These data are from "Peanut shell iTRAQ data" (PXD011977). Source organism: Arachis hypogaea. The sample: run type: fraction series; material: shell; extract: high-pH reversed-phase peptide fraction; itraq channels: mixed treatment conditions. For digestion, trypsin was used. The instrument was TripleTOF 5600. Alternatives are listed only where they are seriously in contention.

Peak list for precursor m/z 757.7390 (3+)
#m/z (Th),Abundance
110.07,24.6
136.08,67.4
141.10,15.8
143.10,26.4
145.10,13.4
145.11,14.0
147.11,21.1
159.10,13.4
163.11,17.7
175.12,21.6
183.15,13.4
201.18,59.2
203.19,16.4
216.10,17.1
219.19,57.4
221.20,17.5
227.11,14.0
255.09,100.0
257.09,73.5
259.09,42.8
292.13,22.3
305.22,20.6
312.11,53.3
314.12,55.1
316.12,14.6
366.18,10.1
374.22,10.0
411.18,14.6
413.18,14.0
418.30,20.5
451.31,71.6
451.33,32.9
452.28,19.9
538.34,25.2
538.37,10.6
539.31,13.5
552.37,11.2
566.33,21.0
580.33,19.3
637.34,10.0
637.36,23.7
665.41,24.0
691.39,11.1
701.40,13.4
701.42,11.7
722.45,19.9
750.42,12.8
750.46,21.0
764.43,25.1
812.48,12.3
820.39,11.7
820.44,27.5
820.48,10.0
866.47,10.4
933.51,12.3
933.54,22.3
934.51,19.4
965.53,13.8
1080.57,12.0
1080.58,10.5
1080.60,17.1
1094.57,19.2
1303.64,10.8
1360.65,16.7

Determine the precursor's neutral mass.
Result 2270.195 Da; calc: (m/z − 1.00728) × 3.

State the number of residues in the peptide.
Its length is 14 residues.

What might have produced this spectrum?
(itraq8)-FQGISQEAYELYSK(itraq8) - 99%

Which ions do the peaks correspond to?
y2: 538.34
y3: 701.42
b1: 452.28
b2: 580.33
b3: 637.36
b4: 750.46
b6: 965.53
b7: 1094.57
b5-NH3: 820.44
a4: 722.45
Y immonium: 136.08

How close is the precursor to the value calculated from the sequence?
The mass error is -4.1 ppm, as the calculated m/z is 757.7421.

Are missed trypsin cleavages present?
No site was missed.

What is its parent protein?
Protein FATTY ACID EXPORT 3 (Ahy_A04g018754, A0A445DEH9), residues 120 to 133 (other genes whose proteins hold it: 1).